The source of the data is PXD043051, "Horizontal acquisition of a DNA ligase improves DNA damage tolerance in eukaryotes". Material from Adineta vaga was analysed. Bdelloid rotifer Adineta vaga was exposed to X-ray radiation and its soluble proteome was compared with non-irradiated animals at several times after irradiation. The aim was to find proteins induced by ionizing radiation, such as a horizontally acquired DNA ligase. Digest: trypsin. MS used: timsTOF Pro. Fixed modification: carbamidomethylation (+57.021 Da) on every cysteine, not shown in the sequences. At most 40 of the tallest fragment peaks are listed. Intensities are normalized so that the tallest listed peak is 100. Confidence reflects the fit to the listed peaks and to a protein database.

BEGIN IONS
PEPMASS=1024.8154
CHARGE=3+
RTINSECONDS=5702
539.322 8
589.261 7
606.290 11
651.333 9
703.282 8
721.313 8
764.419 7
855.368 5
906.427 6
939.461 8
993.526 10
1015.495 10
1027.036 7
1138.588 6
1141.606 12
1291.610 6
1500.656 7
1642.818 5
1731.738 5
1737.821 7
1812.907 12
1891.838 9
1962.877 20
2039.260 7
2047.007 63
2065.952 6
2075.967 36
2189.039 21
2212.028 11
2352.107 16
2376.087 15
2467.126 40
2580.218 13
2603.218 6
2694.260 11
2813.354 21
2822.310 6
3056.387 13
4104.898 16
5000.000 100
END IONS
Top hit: YSQNIDYILAYIDYMTHLNEDHNAR (prob. 90%)
Modified residues: none
Calculated monoisotopic mass: 3071.4083 Da
Precursor mass error: +5.2 ppm
Backbone bonds with an ion: 11 of 24
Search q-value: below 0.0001
Precursor neutral mass: 3071.424 Da
Stretches of unproven order: Y1-S2, Y11-D13, Y14-L18, N19-R25
Annotated peaks:
  855.368 y(7)
  1500.656 y(12)
  1891.838 y(15)
  1962.877 y(16)
  2075.967 y(17)
  2189.039 y(18)
  2352.107 y(19)
  2467.126 y(20)
  2580.218 y(21)
  2694.260 y(22)
  2822.310 y(23)
  606.290 b(5)
  721.313 b(6)
  589.261 b(5)-17